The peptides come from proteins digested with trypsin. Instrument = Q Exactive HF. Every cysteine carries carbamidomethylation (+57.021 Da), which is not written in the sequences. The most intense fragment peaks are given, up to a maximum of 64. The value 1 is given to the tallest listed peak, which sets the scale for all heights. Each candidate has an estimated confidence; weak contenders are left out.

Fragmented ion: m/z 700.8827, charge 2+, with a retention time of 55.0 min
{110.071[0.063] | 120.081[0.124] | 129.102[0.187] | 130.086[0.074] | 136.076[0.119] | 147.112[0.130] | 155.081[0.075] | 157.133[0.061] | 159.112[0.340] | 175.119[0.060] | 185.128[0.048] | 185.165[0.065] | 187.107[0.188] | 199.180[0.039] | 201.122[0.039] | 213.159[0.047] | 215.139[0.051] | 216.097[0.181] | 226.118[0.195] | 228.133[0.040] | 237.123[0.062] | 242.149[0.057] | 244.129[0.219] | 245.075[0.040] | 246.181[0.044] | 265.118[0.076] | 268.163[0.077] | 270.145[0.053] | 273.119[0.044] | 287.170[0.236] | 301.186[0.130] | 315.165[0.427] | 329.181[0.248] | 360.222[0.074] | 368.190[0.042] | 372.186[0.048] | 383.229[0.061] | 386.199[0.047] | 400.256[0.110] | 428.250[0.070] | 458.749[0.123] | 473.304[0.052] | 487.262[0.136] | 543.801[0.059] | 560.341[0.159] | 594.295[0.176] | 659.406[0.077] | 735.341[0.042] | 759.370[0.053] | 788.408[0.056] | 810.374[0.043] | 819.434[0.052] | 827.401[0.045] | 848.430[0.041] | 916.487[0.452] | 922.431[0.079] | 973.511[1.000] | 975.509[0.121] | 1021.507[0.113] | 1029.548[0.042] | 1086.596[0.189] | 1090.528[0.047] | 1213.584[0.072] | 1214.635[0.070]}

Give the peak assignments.
147.112 y1 +K, 246.181 y2 +V, 360.222 y3 +N, 473.304 y4 +L, 560.341 y5 +S, 659.406 y6 +V, 819.434 y7 +C, 916.487 y8 +P, 458.749 y8++, 973.511 y9 +G, 487.262 y9++, 1086.596 y10 +I, 543.801 y10++, 187.107 b2 +VS, 244.129 b3 +G, 315.165 b4 +A, 428.250 b5 +I, 129.102 y1-H2O, 130.086 y1-NH3, 226.118 b3-H2O, 159.112 a2, 287.170 a4, 400.256 a5, 155.081 int(GP), 157.133 int(AI-CO), 185.128 int(AI), 201.122 int(SL), 216.097 int(SGA), 228.133 int(LN), 242.149 int(GAI), 268.163 int(IGP), 329.181 int(SGAI)

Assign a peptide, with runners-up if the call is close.
VSGAIGPCVSLNVK (confidence 99%)